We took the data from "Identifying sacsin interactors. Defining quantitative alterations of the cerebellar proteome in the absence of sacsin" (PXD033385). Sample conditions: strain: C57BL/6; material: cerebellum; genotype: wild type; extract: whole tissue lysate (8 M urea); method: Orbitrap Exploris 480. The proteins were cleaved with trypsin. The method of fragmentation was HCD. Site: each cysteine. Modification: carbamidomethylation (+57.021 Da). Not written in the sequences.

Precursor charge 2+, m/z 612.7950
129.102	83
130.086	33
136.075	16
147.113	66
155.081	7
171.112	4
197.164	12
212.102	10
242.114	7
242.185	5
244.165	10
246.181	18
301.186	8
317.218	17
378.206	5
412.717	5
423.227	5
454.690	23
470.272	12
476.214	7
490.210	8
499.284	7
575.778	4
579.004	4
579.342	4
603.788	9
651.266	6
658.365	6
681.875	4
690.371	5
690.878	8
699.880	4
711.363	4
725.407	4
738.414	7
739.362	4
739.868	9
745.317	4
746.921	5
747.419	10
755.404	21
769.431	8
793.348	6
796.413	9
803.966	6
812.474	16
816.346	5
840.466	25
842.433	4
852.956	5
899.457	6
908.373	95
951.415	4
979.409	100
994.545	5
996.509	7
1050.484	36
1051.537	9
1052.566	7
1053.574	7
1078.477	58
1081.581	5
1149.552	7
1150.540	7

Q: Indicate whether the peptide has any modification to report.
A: Negative.

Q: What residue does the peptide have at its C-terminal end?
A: The residue is lysine (K).

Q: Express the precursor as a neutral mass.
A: From (m/z − 1.00728) × 2 we get 1223.575 Da.

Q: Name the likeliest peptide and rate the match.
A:
1. YSERDAADAVK (0.99)

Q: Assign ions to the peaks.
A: 129.10 y1-H2O; 130.09 y1-NH3; 136.08 imm. Y; 147.11 y1; 171.11 internal AV; 246.18 y2; 317.22 y3; 423.23 y8²⁺; 454.69 b8²⁺; 490.21 b9²⁺; 603.79 precursor-H2O²⁺; 651.27 b5; 793.35 b7; 908.37 b8; 951.42 a9; 979.41 b9; 1050.48 a10; 1078.48 b10

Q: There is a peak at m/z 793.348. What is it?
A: Identity of m/z 793.348: b7 - the first 7 residues (YSERDAA), charge 1+.

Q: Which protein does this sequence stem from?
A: Calcium/calmodulin-dependent protein kinase type IV (CAMK4, Q16566, Homo sapiens), residues 136 to 146; number of other genes with the same peptide: 1.